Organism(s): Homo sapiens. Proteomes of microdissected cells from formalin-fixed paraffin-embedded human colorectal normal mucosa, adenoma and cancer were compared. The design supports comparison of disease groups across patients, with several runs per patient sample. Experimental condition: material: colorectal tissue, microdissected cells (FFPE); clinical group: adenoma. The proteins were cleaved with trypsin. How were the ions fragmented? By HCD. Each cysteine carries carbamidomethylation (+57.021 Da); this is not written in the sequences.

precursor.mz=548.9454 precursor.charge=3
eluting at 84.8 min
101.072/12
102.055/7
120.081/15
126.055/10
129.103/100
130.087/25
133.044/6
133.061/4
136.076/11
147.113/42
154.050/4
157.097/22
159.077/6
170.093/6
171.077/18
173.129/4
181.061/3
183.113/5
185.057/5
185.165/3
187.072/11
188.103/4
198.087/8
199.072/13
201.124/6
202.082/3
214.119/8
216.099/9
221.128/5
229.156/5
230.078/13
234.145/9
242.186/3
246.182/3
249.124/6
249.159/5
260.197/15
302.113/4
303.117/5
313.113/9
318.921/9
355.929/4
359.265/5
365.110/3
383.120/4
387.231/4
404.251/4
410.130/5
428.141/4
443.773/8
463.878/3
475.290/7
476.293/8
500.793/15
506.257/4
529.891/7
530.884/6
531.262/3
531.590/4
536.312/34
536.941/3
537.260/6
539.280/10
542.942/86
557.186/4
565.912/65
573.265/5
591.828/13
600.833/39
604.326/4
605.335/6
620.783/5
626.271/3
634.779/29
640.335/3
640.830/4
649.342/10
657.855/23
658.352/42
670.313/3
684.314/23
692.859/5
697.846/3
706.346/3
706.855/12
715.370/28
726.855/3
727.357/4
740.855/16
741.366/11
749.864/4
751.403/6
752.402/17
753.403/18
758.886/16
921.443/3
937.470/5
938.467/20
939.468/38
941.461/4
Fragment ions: 147.113 = y1 +K, 260.197 = y2 +L, 359.265 = y3 +V, 387.231 = y6^2+ +REE, 443.773 = y7^2+ +L, 500.793 = y8^2+ +N, 536.312 = y9^2+ +A, 600.833 = y10^2+ +E, 657.855 = y11^2+ +N, 715.370 = y12^2+ +N(deam), 758.886 = y13^2+ +S, 506.257 = y13^3+, 216.099 = b2 +QS, 749.864 = b13^2+, 129.103 = y1-H2O, 130.087 = y1-NH3, 242.186 = y2-H2O, 591.828 = y10-H2O^2+, 649.342 = y11-NH3^2+, 706.855 = y12-NH3^2+, 198.087 = b2-H2O, 199.072 = b2-NH3, 313.113 = b3-H2O, 428.141 = b4-NH3, 557.186 = b5-NH3, 634.779 = b11-H2O^2+, 684.314 = b12-H2O^2+, 740.855 = b13-H2O^2+, 101.072 = a1, 188.103 = a2, 542.942 = parent-H2O^3+, 202.082 = internal-N(deam)N-CO, 230.078 = internal-N(deam)N, 102.055 = Imm-E
Interpretation: QSN(deam)NEANLREEVLK - tentative; QSNN(deam)EANLREEVLK - tentative
The doubt is over which residue is modified.
Protein: Programmed cell death 6-interacting protein (PDCD6IP, Q8WUM4)
Taxon: Homo sapiens
Observed mass: 1643.814 Da